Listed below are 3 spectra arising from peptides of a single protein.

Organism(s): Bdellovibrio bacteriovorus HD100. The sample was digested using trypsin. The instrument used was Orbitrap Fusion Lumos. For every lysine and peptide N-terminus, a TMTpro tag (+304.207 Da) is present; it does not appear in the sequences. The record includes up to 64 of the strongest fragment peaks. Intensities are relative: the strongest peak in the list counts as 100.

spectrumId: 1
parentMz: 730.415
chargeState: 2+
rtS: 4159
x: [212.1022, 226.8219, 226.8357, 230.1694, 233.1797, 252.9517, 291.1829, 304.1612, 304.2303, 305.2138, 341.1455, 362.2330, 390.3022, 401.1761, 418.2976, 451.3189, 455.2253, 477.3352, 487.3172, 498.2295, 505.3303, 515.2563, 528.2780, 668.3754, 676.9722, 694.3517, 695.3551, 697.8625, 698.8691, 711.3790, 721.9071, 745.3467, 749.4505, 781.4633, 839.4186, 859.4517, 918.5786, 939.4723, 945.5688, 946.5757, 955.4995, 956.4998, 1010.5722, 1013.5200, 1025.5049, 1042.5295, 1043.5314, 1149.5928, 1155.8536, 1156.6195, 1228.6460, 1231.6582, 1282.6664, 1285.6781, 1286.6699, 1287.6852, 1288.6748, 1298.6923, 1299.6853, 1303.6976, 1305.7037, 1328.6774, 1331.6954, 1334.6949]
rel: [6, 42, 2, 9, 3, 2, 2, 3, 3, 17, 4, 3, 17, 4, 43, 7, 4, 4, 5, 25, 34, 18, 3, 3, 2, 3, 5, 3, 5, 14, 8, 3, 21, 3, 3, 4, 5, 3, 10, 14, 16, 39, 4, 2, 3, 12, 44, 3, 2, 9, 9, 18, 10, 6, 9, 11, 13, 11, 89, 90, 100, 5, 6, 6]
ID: LSPFPVPNER, near certain
Ions assigned:
418.30 → b1
505.33 → b2
498.23 → y4-NH3
749.45 → b4
515.26 → y4
305.21 → cleaved tag
390.30 → a1
955.50 → y8
711.38 → y6
1042.53 → y9
945.57 → b6
721.91 → p-NH3^2
487.32 → b2-H2O
341.15 → int PNE
477.34 → a2
401.18 → y3-NH3
694.35 → y6-NH3
1025.50 → y9-NH3
304.16 → y2

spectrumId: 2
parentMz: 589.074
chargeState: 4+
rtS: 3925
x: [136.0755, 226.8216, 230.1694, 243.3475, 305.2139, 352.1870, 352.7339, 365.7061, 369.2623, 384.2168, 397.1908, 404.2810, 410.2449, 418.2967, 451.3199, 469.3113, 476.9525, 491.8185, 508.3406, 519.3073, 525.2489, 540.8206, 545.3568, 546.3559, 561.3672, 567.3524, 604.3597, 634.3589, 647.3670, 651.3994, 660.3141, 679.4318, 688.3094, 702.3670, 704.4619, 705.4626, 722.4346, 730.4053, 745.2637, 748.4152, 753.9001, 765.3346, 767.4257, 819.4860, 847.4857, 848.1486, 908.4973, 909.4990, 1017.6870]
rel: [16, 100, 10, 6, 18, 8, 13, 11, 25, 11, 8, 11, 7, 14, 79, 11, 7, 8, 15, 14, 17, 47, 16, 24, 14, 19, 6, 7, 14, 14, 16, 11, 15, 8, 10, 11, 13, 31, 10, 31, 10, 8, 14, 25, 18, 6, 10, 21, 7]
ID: VDQTVPPMAQYPAAEK, near certain
Ions assigned:
451.32 → y1
730.41 → b4-H2O
748.42 → b4
819.49 → y5
847.49 → b5
305.21 → cleaved tag
525.25 → int PPMAQ
136.08 → immonium Y
688.31 → int PPMAQY
651.40 → y3
519.31 → b2
647.37 → b3
722.43 → y4
404.28 → b1
753.90 → y11^2
397.19 → int PPMA
410.24 → y5^2

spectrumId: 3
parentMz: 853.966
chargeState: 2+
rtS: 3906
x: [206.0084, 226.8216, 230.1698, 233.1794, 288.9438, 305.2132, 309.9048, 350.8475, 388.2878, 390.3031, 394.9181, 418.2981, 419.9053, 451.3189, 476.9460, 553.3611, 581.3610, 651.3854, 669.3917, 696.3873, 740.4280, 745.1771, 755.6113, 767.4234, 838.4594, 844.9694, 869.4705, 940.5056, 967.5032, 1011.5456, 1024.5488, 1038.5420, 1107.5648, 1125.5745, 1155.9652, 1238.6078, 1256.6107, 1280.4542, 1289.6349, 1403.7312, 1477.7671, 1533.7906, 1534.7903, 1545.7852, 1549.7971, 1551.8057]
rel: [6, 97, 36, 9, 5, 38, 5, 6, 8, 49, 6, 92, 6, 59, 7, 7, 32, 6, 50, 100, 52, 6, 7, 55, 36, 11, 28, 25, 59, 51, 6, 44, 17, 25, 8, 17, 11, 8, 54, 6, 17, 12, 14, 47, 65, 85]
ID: IYDAAEASMK, near certain
Ions assigned:
696.39 → b3
418.30 → b1
451.32 → y1
967.50 → b6
767.42 → b4
1289.63 → y9
740.43 → y4
1011.55 → y7
669.39 → y3
390.30 → a1
1038.54 → b7
305.21 → cleaved tag
838.46 → b5
581.36 → b2
869.47 → y5
1125.57 → b8
940.51 → y6
1107.56 → b8-H2O
1238.61 → b9-H2O
1256.61 → b9
553.36 → a2
651.39 → y3-H2O

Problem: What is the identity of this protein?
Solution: Adventurous gliding motility protein U (agmU, Q6MMZ1).

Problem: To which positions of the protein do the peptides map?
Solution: LSPFPVPNER (109-118), IYDAAEASMK (650-659), VDQTVPPMAQYPAAEK (951-966).

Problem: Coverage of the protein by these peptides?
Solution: The sequence coverage is 36 of 1237 residues, equal to 3%.